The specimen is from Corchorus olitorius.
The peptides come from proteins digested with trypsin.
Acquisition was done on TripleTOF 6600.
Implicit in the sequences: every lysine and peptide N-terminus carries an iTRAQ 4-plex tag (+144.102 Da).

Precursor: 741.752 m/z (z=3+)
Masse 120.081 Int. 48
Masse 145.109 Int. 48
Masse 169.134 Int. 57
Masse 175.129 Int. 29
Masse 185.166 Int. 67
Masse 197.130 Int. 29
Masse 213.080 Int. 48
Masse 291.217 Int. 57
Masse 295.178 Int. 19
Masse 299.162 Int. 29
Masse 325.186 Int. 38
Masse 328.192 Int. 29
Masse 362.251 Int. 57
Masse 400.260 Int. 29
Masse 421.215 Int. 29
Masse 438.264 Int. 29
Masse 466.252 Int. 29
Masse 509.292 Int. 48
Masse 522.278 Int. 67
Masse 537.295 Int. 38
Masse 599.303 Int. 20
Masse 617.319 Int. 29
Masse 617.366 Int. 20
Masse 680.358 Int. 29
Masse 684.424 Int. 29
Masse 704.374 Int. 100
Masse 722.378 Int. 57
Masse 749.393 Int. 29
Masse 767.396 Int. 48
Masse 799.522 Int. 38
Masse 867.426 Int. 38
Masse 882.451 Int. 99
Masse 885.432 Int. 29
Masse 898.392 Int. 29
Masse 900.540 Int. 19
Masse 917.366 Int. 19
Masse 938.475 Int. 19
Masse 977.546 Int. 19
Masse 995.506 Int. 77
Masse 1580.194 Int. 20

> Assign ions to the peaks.
291.217 y1 | 362.251 y2 | 799.522 y6 | 400.260 y6++ | 900.540 y7 | 421.215 b2 | 522.278 b3 | 722.378 b5 | 885.432 b6 | 617.319 b4-H2O | 704.374 b5-H2O | 867.426 b6-H2O | 325.186 internal PVQ | 438.264 internal PVQL | 120.081 immonium F | 145.109 intact tag

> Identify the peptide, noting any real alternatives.
FETLSYLPDLTPVQLAK
ID confidence: 99%
Other contenders: none

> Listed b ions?
b2, b3, b5 and b6.

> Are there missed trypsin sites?
No, none.

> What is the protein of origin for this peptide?
Ribulose bisphosphate carboxylase small subunit, chloroplastic (RBCS, A0A1R3KCJ2), residues 71 to 87.

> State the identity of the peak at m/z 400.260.
At m/z 400.260: y6++, corresponding to the last 6 residues (PVQLAK), charge 2+.